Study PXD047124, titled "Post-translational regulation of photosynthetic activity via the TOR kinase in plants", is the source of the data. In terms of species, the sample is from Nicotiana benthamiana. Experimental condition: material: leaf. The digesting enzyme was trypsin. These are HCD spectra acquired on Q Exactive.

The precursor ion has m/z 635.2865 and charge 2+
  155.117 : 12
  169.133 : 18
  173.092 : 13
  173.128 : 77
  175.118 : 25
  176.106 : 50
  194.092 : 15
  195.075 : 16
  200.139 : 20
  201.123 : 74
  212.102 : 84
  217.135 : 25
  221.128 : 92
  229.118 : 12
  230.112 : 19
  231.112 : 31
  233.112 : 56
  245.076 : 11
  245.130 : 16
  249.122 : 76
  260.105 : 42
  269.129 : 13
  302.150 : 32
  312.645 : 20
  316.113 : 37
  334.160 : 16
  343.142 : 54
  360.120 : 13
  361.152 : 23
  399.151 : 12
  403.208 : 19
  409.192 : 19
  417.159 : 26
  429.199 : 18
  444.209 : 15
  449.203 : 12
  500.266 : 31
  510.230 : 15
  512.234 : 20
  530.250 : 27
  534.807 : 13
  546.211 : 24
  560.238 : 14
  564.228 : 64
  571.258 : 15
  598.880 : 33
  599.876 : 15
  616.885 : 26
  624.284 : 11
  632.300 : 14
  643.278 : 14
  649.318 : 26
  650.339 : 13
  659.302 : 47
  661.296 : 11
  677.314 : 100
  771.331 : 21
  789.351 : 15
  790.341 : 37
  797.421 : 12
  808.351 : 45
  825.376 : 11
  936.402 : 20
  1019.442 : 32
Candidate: FTAEDIMQTVD
Conf.: near certain, 99%
Modifications: none
Chemical formula: C54H84N12O21S
Theoretical neutral mass: 1268.5595 Da
Precursor mass error: -0.8 ppm
Matched intensity: 47%
Bonds covered: 7 of 10
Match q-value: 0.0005
Precursor neutral mass: 1268.558 Da
Order taken from the database: F1-T2, A3-E4, V10-D11
Annotated peaks:
- a2, 221.128
- b2-H2O, 231.112
- y2, 233.112
- b2, 249.122
- b3-H2O, 302.150
- internal AED, 316.113
- y3, 334.160
- internal MQT-H2O, 343.142
- internal MQT, 361.152
- internal TAED, 417.159
- internal AEDI, 429.199
- y4-H2O, 444.209
- b4, 449.203
- b5, 564.228
- a6, 649.318
- b6-H2O, 659.302
- b6, 677.314
- b7-H2O, 790.341
- b7, 808.351
- b8, 936.402
- b9-H2O, 1019.442